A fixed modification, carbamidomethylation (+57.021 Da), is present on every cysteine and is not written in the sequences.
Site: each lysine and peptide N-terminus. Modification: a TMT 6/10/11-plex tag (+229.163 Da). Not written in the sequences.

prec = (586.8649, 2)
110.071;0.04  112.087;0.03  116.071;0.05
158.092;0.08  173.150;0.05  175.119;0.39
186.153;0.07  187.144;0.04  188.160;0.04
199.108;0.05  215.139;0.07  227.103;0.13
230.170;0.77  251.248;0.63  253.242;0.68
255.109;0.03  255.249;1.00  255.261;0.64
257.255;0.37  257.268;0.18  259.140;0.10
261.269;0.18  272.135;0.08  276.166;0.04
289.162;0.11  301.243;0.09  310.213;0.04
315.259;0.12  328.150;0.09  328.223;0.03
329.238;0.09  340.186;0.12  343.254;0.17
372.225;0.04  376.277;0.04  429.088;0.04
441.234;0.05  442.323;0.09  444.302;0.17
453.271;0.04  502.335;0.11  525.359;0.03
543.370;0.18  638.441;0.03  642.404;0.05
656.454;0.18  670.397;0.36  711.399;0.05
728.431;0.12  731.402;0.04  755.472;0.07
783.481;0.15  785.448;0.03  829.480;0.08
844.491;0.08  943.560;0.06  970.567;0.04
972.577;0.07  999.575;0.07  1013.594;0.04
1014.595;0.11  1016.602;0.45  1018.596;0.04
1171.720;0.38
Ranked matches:
* VLTLVENR (0.99)
Modifications: only the fixed ones
Calculated mass: 1171.7128 Da
Bonds covered: 6 of 7
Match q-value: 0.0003
Precursor neutral mass: 1171.715 Da
Matched peaks: 230.170 -> intact tag, 175.119 -> y(1), 656.454 -> b(4), 543.370 -> b(3), 289.162 -> y(2), 259.140 -> y(4)(2+), 301.243 -> a(1), 442.323 -> b(2), 329.238 -> b(1), 844.491 -> y(7), 158.092 -> y(1)-NH3, 272.135 -> y(2)-NH3, 731.402 -> y(6), 112.087 -> imm(R-NH3), 525.359 -> b(3)-H2O, 638.441 -> b(4)-H2O
Likely also present: ITPELLTR [z=2] - 276.166 -> y(2), 444.302 -> b(2), 502.335 -> y(4), 670.397 -> b(4), 728.431 -> y(6), 783.481 -> b(5), 829.480 -> y(7)

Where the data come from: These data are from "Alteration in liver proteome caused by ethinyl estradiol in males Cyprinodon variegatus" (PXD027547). Origin (species): Cyprinodon variegatus. Proteolysis: trypsin. Mass spectrometer: LTQ Orbitrap Elite.